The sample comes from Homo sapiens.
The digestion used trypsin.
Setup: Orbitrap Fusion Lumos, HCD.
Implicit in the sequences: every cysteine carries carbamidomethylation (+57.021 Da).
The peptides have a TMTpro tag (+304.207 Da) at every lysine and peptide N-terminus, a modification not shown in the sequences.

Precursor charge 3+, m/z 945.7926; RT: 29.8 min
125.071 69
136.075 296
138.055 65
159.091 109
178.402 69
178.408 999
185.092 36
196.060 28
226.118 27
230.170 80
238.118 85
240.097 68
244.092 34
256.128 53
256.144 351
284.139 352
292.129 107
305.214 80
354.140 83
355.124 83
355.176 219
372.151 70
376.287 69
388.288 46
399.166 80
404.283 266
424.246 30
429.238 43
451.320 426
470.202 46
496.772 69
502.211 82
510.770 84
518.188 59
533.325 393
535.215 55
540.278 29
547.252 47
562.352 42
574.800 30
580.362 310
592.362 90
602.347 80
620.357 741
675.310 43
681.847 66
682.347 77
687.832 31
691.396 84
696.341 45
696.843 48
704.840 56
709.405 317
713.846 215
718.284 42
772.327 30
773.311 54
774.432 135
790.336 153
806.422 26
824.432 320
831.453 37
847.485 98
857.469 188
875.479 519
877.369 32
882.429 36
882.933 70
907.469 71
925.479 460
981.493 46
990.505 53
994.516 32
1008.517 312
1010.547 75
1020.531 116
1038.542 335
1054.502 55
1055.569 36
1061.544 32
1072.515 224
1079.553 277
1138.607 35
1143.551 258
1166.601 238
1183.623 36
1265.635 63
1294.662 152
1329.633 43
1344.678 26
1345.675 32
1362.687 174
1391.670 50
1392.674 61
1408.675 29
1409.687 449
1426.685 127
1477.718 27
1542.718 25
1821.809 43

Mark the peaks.
y1 +K at 451.320, y2 +E at 580.362, y3 +E at 709.405, y4 +D at 824.432, y5 +T at 925.479, y6 +M(ox) at 1072.515, y7 +A at 1143.551, y8 +W at 1329.633, y9 +P at 1426.685, y9^2 at 713.846, b1 +V at 404.283, b2 +E at 533.325, b3 +S at 620.357, b5 +PG at 774.432, b6 +T at 875.479, b7 +Y at 1038.542, b8 +Q at 1166.601, b9 +Q at 1294.662, b10 +D at 1409.687, y2-H2O at 562.352, y3-H2O at 691.396, y4-H2O at 806.422, y5-H2O at 907.469, y6-CH4SO at 1008.517, y6-H2O at 1054.502, y7-CH4SO at 1079.553, y8-CH4SO at 1265.635, y9-CH4SO at 1362.687, y9-H2O at 1408.675, y9-CH4SO^2 at 681.847, y9-H2O^2 at 704.840, y10-CH4SO at 1477.718, b3-H2O at 602.347, b6-H2O at 857.469, b7-H2O at 1020.531, b10-H2O at 1391.670, a1 at 376.287, a3 at 592.362, a6 at 847.485, a7 at 1010.547, a8 at 1138.607, int. SP at 185.092, int. PGT-H2O at 238.118, int. QD at 244.092, int. PGT at 256.128, int. PW-CO at 256.144, int. PW at 284.139, int. YQ at 292.129, int. PWA at 355.176, int. QQD at 372.151, int. DPW at 399.166, int. DPWA at 470.202, int. PWAM(ox) at 502.211, int. YQQD at 535.215, int. PGTYQ at 547.252, int. PGTYQQ at 675.310, int. PWAM(ox)TD at 718.284, immonium Y at 136.075, immonium W at 159.091, whole tag at 305.214, y9-CH4SO^2 13C at 682.347, b10-H2O 13C at 1392.674

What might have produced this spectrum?
- VESPGTYQQDPWAM(ox)TDEEK (very strong, 99%)

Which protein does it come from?
AH receptor-interacting protein (AIP, O00170), residues 157 to 175.

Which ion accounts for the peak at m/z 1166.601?
That peak, m/z 1166.601, is b8: the first 8 residues (VESPGTYQ), charge 1+.

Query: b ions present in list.
b1, b2, b3, b5, b6, b7, b8, b9 and b10.